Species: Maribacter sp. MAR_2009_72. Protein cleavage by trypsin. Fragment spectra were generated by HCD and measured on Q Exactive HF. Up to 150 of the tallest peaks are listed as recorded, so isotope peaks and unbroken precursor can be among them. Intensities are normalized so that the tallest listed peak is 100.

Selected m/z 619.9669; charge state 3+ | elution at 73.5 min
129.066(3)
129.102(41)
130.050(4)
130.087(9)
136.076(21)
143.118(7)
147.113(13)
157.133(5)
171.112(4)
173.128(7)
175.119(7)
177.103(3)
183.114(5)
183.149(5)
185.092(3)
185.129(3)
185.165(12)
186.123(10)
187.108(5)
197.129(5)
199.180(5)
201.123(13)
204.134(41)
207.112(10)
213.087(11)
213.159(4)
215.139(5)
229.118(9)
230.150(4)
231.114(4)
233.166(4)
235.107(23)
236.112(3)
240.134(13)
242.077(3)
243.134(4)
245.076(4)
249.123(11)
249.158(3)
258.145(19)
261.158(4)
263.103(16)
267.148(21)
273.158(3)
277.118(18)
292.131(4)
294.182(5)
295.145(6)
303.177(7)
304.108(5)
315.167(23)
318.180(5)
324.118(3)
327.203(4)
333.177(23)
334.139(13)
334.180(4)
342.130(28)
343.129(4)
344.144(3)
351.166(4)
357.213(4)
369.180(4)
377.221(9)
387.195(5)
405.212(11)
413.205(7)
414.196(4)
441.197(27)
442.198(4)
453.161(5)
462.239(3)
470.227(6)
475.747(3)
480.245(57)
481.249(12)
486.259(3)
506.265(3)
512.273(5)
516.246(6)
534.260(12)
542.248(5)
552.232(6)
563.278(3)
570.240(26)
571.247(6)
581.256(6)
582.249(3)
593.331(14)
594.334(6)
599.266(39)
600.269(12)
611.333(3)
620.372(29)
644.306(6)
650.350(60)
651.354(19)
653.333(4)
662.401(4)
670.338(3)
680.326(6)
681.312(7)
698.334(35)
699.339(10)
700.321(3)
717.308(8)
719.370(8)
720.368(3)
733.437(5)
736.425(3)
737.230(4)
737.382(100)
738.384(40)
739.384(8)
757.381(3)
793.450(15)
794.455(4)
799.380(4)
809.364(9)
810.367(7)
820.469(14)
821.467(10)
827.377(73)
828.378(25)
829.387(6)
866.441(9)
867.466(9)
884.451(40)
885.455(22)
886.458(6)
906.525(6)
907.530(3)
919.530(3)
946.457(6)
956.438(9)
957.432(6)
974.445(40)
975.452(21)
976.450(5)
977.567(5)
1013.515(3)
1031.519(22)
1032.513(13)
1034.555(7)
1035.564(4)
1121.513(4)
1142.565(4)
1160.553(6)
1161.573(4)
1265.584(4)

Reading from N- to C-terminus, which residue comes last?
Lysine, i.e. K.

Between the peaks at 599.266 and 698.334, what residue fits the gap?
The distance between the peaks is 99.068, which fits the residue mass of valine (V), 99.068.

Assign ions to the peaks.
147.11 y1 +K; 204.13 y2 +G; 333.18 y3 +E; 480.25 y4 +F; 593.33 y5 +I; 650.35 y6 +G; 737.38 y7 +S; 884.45 y8 +F; 1031.52 y9 +F; 1160.55 y10 +E; 258.15 b2 +KE; 470.23 b4 +PD; 599.27 b5 +E; 698.33 b6 +V; 827.38 b7 +E; 414.20 b7^2; 974.45 b8 +F; 1121.51 b9 +F; 129.10 y1-18; 130.09 y1-17; 186.12 y2-18; 187.11 y2-17; 315.17 y3-18; 462.24 y4-18; 719.37 y7-18; 866.44 y8-18; 1013.52 y9-18; 240.13 b2-18; 581.26 b5-18; 680.33 b6-18; 681.31 b6-17; 809.36 b7-18; 956.44 b8-18; 230.15 a2; 327.20 a3; 670.34 a6; 799.38 a7; 946.46 a8; 143.12 int GI-28; 171.11 int GI; 185.09 int PD-28; 201.12 int EV-28; 207.11 int FS-28; 213.09 int PD; 229.12 int EV; 233.17 int IF-28; 235.11 int FS; 245.08 int DE; 249.12 int EF-28; 261.16 int IF; 267.15 int FF-28; 277.12 int EF; 292.13 int FSG; 295.15 int FF; 318.18 int GIF; 324.12 int EPD-18; 334.14 int FEG; 342.13 int EPD; 344.14 int DEV; 405.21 int FSGI; 441.20 int PDEV; 570.24 int PDEVE; 717.31 int PDEVEF; 236.11 int FS iso1; 334.18 y3 iso1; 442.20 int PDEV iso1; 481.25 y4 iso1; 571.25 int PDEVE iso1; 594.33 y5 iso1; 600.27 b5 iso1; 651.35 y6 iso1; 699.34 b6 iso1; 720.37 y7-18 iso1; 738.38 y7 iso1; 739.38 y7 iso2; 810.37 b7-18 iso1; 828.38 b7 iso1; 829.39 b7 iso2; 885.46 y8 iso1; 886.46 y8 iso2; 975.45 b8 iso1; 976.45 b8 iso2; 1032.51 y9 iso1

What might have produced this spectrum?
KEPDEVEFFSGIFEGK
P(correct): 0.99
Other contenders: none